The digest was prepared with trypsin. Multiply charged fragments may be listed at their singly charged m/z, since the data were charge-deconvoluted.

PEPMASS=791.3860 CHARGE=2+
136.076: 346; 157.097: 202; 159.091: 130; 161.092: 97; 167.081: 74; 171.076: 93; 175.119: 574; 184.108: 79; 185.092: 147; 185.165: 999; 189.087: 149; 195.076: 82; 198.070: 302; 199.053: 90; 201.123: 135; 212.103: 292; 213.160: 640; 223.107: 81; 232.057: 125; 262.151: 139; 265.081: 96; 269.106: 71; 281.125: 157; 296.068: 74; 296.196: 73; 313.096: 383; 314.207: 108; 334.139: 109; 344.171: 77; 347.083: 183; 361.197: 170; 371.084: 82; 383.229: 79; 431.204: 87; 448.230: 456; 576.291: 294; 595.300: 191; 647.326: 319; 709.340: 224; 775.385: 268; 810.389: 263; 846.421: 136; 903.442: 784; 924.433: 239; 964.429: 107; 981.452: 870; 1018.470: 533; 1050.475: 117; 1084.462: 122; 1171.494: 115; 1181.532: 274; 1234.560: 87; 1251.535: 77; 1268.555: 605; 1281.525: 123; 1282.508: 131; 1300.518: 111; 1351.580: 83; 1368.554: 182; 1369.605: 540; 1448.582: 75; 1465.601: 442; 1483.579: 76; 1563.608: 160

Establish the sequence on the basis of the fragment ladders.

Taking the precursor at m/z 791.3860 with its charge of 2+, we get a neutral mass of 1580.757 Da.

y series (read from the C-terminus; start 19.018, water plus a proton):
y1 175.119: +156.101 = R
y2 262.151: +87.032 = S
y3 448.230: +186.079 = W
y? 576.291: +128.061 = a gap (could be Q, or A + G, in either order)
y? 647.326: +71.035 = A
y? 775.385: +128.059 = Q
y? 846.421: +71.036 = A
y? 903.442: +57.021 = G
y? 1018.470: +115.028 = D
y? 1181.532: +163.062 = Y
y? 1268.555: +87.023 = S
y? 1369.605: +101.050 = T
Subtracting the last y ion from MH+: 212.16 = a gap (could be L/I + V, in either order)

Reading the b ions from the N-terminus, with a proton (1.007) as the start:
b2 213.160: +212.153 = a gap (could be L/I + V, in either order)
b3 314.207: +101.047 = T

These singly charged ions give only part of the sequence: [gap 212.153]TSYDGAQA[gap 128.061]WSR.

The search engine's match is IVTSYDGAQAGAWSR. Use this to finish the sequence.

IV accounts for the 212.153 gap (calc. 212.152).
GA accounts for the 128.061 gap (calc. 128.059).
Calculated mass 1580.758 Da; observed 1580.757 Da.

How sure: 99%
Marked peaks: imm Y = 136.076, imm W = 159.091, internal TS-CO = 161.092, internal TS-H2O = 171.076, y1 = 175.119, a2 = 185.165, internal TS = 189.087, internal VT = 201.123, b2 = 213.160, y2 = 262.151, b3-H2O = 296.196, b3 = 314.207, b4-H2O = 383.229, y3-NH3 = 431.204, y3 = 448.230, y5 = 576.291, y6 = 647.326, y7 = 775.385, y8 = 846.421, y9 = 903.442, y10 = 1018.470, y11 = 1181.532, y12-NH3 = 1251.535, y12 = 1268.555, y13 = 1369.605